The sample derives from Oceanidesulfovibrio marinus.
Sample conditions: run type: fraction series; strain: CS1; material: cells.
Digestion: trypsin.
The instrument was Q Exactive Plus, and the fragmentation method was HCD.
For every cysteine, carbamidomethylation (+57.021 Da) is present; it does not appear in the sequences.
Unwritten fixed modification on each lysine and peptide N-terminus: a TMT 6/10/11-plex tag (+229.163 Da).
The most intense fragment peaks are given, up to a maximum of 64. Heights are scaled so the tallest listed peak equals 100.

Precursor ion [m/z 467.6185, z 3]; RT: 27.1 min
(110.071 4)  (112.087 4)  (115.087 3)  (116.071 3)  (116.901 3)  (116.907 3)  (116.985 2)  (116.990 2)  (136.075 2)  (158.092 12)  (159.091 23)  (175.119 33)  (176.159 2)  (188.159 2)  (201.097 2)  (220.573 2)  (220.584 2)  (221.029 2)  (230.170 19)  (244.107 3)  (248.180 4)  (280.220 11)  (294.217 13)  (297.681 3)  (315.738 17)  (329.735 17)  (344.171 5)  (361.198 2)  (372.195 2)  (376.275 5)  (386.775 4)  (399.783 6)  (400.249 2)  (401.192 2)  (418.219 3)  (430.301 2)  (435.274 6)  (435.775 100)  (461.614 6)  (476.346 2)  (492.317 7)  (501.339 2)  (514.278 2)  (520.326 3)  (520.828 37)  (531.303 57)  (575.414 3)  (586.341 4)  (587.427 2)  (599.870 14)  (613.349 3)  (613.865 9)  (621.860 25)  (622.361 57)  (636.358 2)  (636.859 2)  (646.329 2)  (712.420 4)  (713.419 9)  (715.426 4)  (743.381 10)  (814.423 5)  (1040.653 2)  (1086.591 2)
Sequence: KAPDLGWR 0.99
Elemental formula: C59[13C]8H107N15[15N]2O15 | Calculated mass: 1399.8342 Da | Precursor mass error: -0.4 ppm | Order taken from the database: none
Fragment ions: {"112.087": "imm. R-NH3", "158.092": "y1-NH3", "159.091": "imm. W", "175.119": "y1", "201.097": "y3-NH3²⁺", "230.170": "cleaved tag", "244.107": "int(GW)", "294.217": "b1²⁺", "329.735": "b2²⁺", "344.171": "y2-NH3", "361.198": "y2", "372.195": "y6²⁺", "401.192": "y3-NH3", "418.219": "y3", "435.775": "b4²⁺", "461.614": "prec-H2O³⁺", "492.317": "b5²⁺", "514.278": "y4-NH3", "520.828": "b6²⁺", "531.303": "y4", "587.427": "b1", "613.865": "b7²⁺", "646.329": "y5", "743.381": "y6", "814.423": "y7", "1040.653": "b6"}